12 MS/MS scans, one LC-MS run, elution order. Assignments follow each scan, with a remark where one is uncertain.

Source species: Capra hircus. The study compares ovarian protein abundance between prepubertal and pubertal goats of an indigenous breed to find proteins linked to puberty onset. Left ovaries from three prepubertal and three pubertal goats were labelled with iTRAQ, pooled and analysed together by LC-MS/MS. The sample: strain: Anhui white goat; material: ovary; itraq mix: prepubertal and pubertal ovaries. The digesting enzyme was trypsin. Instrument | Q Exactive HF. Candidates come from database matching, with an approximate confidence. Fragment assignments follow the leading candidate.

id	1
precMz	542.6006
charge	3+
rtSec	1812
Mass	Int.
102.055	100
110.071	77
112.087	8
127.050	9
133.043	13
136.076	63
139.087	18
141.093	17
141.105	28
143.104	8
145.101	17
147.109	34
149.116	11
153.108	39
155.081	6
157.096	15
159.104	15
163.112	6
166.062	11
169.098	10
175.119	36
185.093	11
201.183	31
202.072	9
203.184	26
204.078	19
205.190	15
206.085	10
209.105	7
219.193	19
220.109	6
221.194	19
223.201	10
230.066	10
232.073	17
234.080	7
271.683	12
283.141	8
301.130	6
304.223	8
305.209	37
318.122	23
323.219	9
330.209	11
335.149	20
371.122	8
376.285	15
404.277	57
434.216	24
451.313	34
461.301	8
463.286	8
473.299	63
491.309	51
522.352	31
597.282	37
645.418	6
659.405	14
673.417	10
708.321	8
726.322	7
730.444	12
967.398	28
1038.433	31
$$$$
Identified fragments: y1 +R (175.119) | y2 +C[+57.0215] (335.149) | y3 +V (434.216) | y4 +Y (597.282) | y5 +E (726.322) | y8 +DS[-18.0106]G (967.398) | y9 +A (1038.433) | b1 +[+304.2054]-V (404.277) | b2 +S (491.309) | b4 +PA (659.405) | y2-NH3 (318.122) | y5-H2O (708.321) | b2-H2O (473.299) | a1 (376.285) | DS[-18.0106]GE internal (371.122) | immonium E (102.055) | immonium R-NH3 (112.087) | immonium C(cam) (133.043) | immonium Y (136.076)
Candidate: [+304.2054]-VSPADS[-18.0106]GEYVC[+57.0215]R
Confidence: toss-up
Alternatives: [+304.2054]-VSPAD[-18.0106]SGEYVC[+57.0215]R, long shot
Same sequence; the site is what is uncertain.

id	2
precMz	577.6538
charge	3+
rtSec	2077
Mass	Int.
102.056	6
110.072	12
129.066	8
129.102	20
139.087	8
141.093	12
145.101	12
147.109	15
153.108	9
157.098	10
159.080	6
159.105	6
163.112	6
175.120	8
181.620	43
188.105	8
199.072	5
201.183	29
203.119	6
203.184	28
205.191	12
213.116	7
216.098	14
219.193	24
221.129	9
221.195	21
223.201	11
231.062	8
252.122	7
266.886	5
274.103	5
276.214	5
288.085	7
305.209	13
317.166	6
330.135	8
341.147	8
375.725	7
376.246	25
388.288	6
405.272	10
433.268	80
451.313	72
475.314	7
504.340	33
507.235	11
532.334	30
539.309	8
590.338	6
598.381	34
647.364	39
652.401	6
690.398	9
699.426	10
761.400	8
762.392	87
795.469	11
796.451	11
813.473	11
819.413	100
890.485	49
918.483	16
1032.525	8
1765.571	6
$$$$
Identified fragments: y1 +K[+304.2054] (451.313) | y2 +F (598.381) | y3 +T (699.426) | y4 +N (813.473) | b1 +[+304.2054]-A (376.246) | b2 +V (475.314) | b3 +D[+57.0215] (647.364) | b4 +D (762.392) | b5 +G (819.413) | b6 +V (918.483) | b7 +N (1032.525) | y4-H2O (795.469) | y4-NH3 (796.451) | a6 (890.485) | tag ion (305.209)
Candidate: [+304.2054]-AVD[+57.0215]DGVNTFK[+304.2054]
Confidence: toss-up
Alternatives: [+304.2054]-AVDD[+57.0215]GVNTFK[+304.2054], long shot
Same sequence; the site is what is uncertain.

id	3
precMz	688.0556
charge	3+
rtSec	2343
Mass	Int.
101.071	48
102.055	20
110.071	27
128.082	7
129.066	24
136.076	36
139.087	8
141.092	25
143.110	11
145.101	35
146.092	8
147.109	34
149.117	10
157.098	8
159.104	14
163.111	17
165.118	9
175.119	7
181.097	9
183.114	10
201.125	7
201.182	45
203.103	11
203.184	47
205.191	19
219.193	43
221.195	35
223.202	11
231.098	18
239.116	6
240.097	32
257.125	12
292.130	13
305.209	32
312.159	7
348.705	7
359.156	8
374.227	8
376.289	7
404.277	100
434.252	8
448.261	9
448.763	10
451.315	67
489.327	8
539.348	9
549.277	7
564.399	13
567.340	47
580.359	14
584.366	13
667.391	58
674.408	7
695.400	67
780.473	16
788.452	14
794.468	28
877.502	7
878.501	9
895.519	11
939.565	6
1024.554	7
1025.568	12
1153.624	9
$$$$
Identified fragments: y1 +K[+304.2054] (451.315) | y2 +E (580.359) | y3 +S (667.391) | y4 +I (780.473) | b1 +[+304.2054]-V (404.277) | b2 +Y (567.340) | b3 +Q (695.400) | b4 +V (794.468) | b5 +T (895.519) | b6 +E (1024.554) | b5-H2O (877.502) | a1 (376.289) | a2 (539.348) | TEQ internal (359.156) | immonium Q (101.071) | immonium E (102.055) | immonium Y (136.076) | tag ion (305.209) | b5-H2O M+1 (878.501)
Candidate: [+304.2054]-VYQVTEQQISEK[+304.2054] selected as M+2
Confidence: near certain

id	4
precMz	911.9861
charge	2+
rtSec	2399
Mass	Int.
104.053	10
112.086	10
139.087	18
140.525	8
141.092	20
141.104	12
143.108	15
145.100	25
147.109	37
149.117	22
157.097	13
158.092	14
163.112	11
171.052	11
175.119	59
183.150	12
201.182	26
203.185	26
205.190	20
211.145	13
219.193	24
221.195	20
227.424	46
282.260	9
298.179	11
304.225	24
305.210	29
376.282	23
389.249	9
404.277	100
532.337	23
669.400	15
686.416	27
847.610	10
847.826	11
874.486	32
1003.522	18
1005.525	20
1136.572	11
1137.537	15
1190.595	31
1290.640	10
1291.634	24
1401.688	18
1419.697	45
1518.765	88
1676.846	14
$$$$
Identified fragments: y1 +R (175.119) | y3 +TI (389.249) | y6 +PLS (686.416) | y8 +GM (874.486) | y9 +E (1003.522) | y12 +TGE (1290.640) | b1 +[+304.2054]-V (404.277) | b2 +Q (532.337) | b7 (1005.525) | b8 +M (1136.572) | y1-NH3 (158.092) | y6-NH3 (669.400) | y13-NH3 (1401.688) | a1 (376.282) | immonium M (104.053) | immonium R-NH3 (112.086) | tag ion (305.210) | y12 M+1 (1291.634)
Candidate: [+304.2054]-VQTGEEGMPLSTIR selected as M+1
Confidence: near certain

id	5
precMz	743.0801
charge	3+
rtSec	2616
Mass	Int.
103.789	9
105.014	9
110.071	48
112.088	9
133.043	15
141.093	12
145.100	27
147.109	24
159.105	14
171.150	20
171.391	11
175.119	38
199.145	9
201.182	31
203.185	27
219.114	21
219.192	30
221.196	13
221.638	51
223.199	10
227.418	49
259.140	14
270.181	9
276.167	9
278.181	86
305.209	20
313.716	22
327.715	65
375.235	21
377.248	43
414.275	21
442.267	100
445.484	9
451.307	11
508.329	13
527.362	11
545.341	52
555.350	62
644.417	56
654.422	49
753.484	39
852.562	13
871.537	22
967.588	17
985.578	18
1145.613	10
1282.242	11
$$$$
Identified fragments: y1 +R (175.119) | y2 +T (276.167) | y3 +V (375.235) | y5 +GL (545.341) | y6 +V (644.417) | y8 +QV (871.537) | y9 +N (985.578) | y10 +C[+57.0215] (1145.613) | b1 +[+304.2054]-H (442.267) | b1 2+ (221.638) | b2 +L (555.350) | b2 2+ (278.181) | b3 +V (654.422) | b3 2+ (327.715) | b4 +V (753.484) | b4 2+ (377.248) | b5 +V (852.562) | b6 +D (967.588) | y2-NH3 (259.140) | a1 (414.275) | a2 (527.362) | VV-CO internal (171.150) | VV internal (199.145) | VGL internal (270.181) | immonium H (110.071) | immonium R-NH3 (112.088) | immonium C(cam) (133.043)
Candidate: [+304.2054]-HLVVVDNC[+57.0215]NQVVGLVTR selected as M+1
Confidence: near certain

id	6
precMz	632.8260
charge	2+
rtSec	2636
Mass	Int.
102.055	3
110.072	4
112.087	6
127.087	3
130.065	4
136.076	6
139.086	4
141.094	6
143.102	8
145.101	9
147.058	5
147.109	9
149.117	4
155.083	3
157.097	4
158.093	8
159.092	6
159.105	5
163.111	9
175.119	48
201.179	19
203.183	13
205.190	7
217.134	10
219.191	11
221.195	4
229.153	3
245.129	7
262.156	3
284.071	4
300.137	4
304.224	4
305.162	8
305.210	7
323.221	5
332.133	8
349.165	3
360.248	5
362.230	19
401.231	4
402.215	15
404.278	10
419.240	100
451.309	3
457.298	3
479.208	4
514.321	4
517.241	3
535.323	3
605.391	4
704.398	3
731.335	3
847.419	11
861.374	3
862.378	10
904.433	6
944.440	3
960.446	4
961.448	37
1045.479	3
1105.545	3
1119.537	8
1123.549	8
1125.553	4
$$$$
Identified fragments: y1 +R (175.119) | y2 +C[+71.0371] (349.165) | y6 (861.374) | b1 +[+304.2054]-V (404.278) | b2 +M (535.323) | y1-NH3 (158.093) | y3-NH3 (479.208) | immonium R-NH3 (112.087) | immonium Y (136.076) | tag ion (305.210)
Candidate: [+304.2054]-VMYAFC[+71.0371]R
Confidence: very likely

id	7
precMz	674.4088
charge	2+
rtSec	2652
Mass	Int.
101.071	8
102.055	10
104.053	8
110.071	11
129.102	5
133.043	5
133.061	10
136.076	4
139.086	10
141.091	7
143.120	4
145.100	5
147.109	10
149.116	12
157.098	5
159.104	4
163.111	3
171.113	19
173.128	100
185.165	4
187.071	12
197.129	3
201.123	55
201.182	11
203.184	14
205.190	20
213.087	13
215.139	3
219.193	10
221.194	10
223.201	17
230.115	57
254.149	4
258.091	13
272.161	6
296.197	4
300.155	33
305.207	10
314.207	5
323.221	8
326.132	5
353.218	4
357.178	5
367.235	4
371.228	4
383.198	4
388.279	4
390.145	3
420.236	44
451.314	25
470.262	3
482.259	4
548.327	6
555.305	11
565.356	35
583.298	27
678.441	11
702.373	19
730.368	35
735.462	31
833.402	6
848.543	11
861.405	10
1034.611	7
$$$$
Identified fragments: y1 +K[+304.2054] (451.314) | y2 +N (565.356) | y3 +I (678.441) | y4 +G (735.462) | y5 +L (848.543) | y7 +GE (1034.611) | b2 +TV (201.123) | b3 +L (314.207) | b4 +G (371.228) | y2-NH3 (548.327) | b3-H2O (296.197) | b4-H2O (353.218) | b5-H2O (482.259) | a2 (173.128) | LGE internal (300.155) | GELG internal (357.178) | immonium E (102.055)
Candidate: TVLGELGINK[+304.2054]
Confidence: near certain

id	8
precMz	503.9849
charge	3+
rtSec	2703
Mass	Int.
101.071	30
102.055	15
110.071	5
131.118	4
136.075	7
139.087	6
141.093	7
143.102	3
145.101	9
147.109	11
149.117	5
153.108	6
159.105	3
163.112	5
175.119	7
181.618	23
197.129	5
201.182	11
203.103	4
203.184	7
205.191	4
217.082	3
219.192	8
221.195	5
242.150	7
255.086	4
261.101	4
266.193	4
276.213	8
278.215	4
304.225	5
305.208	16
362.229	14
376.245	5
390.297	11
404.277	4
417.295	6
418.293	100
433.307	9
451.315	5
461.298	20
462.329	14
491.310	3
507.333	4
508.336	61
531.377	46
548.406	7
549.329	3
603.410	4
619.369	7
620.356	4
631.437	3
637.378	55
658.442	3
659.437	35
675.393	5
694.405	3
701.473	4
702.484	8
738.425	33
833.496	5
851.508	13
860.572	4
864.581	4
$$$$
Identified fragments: y1 +K[+304.2054] (451.315) | y2 +G (508.336) | y3 +Q[+0.9840] (637.378) | y4 +T (738.425) | y5 +L (851.508) | b1 +[+304.2054]-L (418.293) | b2 +L (531.377) | b3 +Q (659.437) | y1-H2O (433.307) | y2-NH3 (491.310) | y3-H2O (619.369) | y3-NH3 (620.356) | y5-H2O (833.496) | a1 (390.297) | a3 (631.437) | LQ internal (242.150) | immonium Q (101.071) | tag ion (305.208)
Candidate: [+304.2054]-LLQLTQ[+0.9840]GK[+304.2054]
Confidence: near certain

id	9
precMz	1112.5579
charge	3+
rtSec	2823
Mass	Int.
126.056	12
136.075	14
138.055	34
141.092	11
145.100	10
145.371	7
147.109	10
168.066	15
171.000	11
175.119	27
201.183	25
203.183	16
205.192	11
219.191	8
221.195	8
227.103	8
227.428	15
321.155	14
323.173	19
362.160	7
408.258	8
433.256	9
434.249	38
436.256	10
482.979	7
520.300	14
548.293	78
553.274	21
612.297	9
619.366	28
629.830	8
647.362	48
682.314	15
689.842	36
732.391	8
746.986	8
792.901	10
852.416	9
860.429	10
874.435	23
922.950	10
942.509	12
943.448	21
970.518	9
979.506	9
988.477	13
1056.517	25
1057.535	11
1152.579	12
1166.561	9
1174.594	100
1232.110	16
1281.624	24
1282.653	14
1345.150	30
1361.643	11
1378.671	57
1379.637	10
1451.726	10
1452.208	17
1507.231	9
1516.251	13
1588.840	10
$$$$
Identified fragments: y1 +R (175.119) | y4 +SQY (553.274) | y5 +E (682.314) | y8 +IFN (1056.517) | y10 +PQ (1281.624) | y11 +P (1378.671) | y11 2+ (689.842) | y13 +PL (1588.840) | y20 2+ (1174.594) | y21 2+ +N[+0.9840] (1232.110) | y23 2+ +PE (1345.150) | y25 2+ +NV (1451.726) | b1 +[+304.2054]-E (434.249) | b2 +N (548.293) | b3 +V (647.362) | b6 +PEN[+0.9840] (988.477) | b8 2+ +NR (629.830) | b12 2+ (792.901) | b13 2+ +Y (874.435) | b14 2+ +P (922.950) | b15 2+ +L (979.506) | y2-NH3 (321.155) | y9-H2O (1166.561) | y11-NH3 (1361.643) | a2 (520.300) | a3 (619.366) | PE internal (227.103) | PPQ internal (323.173) | LPPQ internal (436.256) | immonium Y (136.075)
Candidate: [+304.2054]-ENVPEN[+0.9840]NRPATGYPLPPQIFNESQYR
Confidence: near certain

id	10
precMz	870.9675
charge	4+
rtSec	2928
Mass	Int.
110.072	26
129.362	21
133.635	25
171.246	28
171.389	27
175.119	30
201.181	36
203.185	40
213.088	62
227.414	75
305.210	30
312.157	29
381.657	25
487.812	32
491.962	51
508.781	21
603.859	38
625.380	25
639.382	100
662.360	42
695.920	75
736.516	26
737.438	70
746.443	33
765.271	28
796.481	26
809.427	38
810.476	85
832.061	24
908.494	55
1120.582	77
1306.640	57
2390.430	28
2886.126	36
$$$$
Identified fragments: y1 +R (175.119) | y6 (662.360) | y7 +F (809.427) | y8 +V (908.494) | y10 +PD (1120.582) | y12 +GE (1306.640) | b5 2+ (603.859) | b6 2+ +A (639.382) | b7 2+ +L (695.920) | b8 2+ +T (746.443) | b9 2+ +Q (810.476) | b8-H2O 2+ (737.438) | PD internal (213.088) | PDV internal (312.157) | immonium H (110.072) | tag ion (305.210)
Candidate: [+304.2054]-K[+304.2054]HQFGALTQPTADGLGEPDVFATAPFR selected as M+1
Confidence: very likely

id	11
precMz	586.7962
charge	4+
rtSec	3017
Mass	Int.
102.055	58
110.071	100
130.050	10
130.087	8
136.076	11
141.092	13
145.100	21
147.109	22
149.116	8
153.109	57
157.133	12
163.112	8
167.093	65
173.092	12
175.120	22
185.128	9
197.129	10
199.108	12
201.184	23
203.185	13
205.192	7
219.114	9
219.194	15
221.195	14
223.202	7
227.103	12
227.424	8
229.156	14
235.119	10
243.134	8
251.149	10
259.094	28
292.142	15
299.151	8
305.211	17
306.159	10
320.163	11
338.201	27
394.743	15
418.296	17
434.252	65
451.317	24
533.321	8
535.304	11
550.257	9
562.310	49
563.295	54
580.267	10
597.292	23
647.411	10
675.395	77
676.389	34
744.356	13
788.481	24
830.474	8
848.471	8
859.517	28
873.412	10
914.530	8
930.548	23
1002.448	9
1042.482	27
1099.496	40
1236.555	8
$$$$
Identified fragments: y1 +R (175.120) | y2 +M (306.159) | y4 +PH[+57.0215] (597.292) | y4 2+ (299.151) | y5 +F (744.356) | y6 +E (873.412) | y7 +E (1002.448) | y8 +P (1099.496) | y8 2+ (550.257) | y9 +H (1236.555) | b1 +[+304.2054]-E (434.252) | b2 +E (563.295) | b3 +L (676.389) | b5 +TA (848.471) | y4-NH3 (580.267) | a2 (535.304) | TAF internal (320.163) | immonium E (102.055) | immonium H (110.071) | tag ion (305.211)
Candidate: [+304.2054]-EELTAFLHPEEFPH[+57.0215]MR
Confidence: toss-up
Alternatives: [+304.2054]-EELTAFLHPEEFPHM[+57.0215]R, long shot
Same sequence; the site is what is uncertain.

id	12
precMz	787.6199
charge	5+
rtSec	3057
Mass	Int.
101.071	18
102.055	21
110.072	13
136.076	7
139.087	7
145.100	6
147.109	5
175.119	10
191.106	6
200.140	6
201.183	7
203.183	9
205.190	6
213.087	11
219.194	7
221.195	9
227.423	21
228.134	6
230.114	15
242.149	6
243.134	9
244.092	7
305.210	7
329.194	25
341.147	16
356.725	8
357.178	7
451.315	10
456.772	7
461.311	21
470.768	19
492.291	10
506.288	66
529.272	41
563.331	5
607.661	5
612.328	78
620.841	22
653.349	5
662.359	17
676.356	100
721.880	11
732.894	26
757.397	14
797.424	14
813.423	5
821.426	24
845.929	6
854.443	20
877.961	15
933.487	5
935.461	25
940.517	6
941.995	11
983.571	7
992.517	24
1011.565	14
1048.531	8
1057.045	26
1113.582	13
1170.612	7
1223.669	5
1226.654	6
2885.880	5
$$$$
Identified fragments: y1 +R (175.119) | y3 +GP (329.194) | y5 +AE (529.272) | y9 (935.461) | y12 2+ +LTR (653.349) | y13 2+ +H (721.880) | y14 2+ +A (757.397) | y15 2+ +Q (821.426) | y16 2+ +L (877.961) | y17 2+ +Q (941.995) | y18 2+ +T (992.517) | y19 2+ +E (1057.045) | y20 2+ +L (1113.582) | y21 2+ +N (1170.612) | b1 +[+304.2054]-R (461.311) | b4 2+ +PGP (356.725) | b6 +PM (940.517) | b6 2+ (470.768) | b7 +A (1011.565) | b7 2+ (506.288) | b9 +PD (1223.669) | b9 2+ (612.328) | b10 2+ +Q (676.356) | b11 2+ +L (732.894) | b12 2+ +E (797.424) | b13 2+ +N (854.443) | y17-NH3 2+ (933.487) | y19-NH3 2+ (1048.531) | b13-NH3 2+ (845.929) | a7 (983.571) | NL-CO internal (200.140) | PD internal (213.087) | NL internal (228.134) | TQ internal (230.114) | QL internal (242.149) | LE internal (243.134) | DQ internal (244.092) | PDQ internal (341.147) | DQL internal (357.178) | immonium Q (101.071) | immonium E (102.055) | immonium H (110.072) | tag ion (305.210)
Candidate: [+304.2054]-RPGPPMAPDQLENLETQLQAHLTRPPPDAEGPR selected as M+1
Confidence: very likely